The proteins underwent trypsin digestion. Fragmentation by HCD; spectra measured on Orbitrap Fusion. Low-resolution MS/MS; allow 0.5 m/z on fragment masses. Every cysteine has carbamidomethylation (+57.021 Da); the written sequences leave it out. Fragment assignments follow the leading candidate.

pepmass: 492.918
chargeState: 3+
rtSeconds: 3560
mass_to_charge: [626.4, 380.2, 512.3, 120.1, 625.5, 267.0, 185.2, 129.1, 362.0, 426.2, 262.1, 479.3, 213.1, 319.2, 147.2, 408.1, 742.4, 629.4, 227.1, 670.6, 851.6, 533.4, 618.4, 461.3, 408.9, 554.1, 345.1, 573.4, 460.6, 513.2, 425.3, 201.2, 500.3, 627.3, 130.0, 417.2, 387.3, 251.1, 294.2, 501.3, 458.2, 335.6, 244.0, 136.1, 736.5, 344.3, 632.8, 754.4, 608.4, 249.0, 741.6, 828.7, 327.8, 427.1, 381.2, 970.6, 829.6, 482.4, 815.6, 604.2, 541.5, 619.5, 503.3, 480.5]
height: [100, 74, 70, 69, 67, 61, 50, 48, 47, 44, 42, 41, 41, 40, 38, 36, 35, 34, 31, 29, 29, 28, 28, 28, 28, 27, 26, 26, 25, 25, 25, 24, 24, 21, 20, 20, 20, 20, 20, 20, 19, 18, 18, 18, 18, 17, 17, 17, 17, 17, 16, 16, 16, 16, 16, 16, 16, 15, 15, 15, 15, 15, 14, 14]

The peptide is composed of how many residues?
The peptide has 12 residues.

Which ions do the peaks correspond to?
y1 +K	147.2
y2 +D	262.1
y3 +Y	425.3
y4 +S	512.3
y5 +I	625.5
y6 +E	754.4
y7 +P	851.6
y7²⁺	426.2
b2 +EH	267.0
b3 +L	380.2
b4 +V	479.3
b5 +F	626.4
b6²⁺ +P	362.0
y1-H2O	129.1
b4-H2O	461.3
imm F	120.1
imm Y	136.1
b3 iso1	381.2
y4 iso1	513.2
b5 iso1	627.3

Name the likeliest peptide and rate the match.
EHLVFPEISYDK [0.99]

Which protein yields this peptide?
Large ribosomal subunit protein uL5 (rplE, A0A1S1P4W9), residues 143 to 154.